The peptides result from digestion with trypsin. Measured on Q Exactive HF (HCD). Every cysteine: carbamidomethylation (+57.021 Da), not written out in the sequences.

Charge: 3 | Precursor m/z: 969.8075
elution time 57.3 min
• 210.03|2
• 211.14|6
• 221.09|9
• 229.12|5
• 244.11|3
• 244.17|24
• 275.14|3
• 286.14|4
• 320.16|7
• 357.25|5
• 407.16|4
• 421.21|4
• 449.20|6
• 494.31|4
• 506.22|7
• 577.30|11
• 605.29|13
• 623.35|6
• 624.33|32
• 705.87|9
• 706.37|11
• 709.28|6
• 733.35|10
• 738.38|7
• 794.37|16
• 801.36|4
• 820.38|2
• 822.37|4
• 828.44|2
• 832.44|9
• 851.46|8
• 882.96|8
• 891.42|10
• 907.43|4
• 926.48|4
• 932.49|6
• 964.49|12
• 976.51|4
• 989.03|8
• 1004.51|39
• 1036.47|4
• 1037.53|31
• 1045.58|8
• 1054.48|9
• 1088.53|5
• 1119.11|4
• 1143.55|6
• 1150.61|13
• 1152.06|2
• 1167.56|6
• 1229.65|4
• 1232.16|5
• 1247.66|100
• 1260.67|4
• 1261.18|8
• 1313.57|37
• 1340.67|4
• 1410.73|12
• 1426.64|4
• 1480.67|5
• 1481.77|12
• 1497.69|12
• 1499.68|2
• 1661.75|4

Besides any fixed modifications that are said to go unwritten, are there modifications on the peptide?
No, nothing to report.

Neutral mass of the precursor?
The value is 2906.401 Da, the product of (m/z − 1.00728) and 3.

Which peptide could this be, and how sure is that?
YGVEGVQSSFGSDIAYPIGELDEHLPK
Posterior probability: 0.99

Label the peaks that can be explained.
244.17 is y2; 357.25 is y3; 494.31 is y4; 623.35 is y5; 738.38 is y6; 851.46 is y7; 1037.53 is y9; 1150.61 is y10; 1247.66 is y11; 624.33 is y11 2+; 1410.73 is y12; 705.87 is y12 2+; 1481.77 is y13; 1152.06 is y21 2+; 221.09 is b2; 320.16 is b3; 449.20 is b4; 506.22 is b5; 605.29 is b6; 733.35 is b7; 820.38 is b8; 1054.48 is b10; 1313.57 is b13; 1426.64 is b14; 1497.69 is b15; 1229.65 is y11-H2O; 1143.55 is y21-NH3 2+; 1036.47 is b10-H2O; 1480.67 is b15-NH3; 421.21 is a4; 577.30 is a6; 211.14 is int. PI; 229.12 is int. VE; 286.14 is int. GVE; 407.16 is int. FGSD; 706.37 is y12 2+ isotope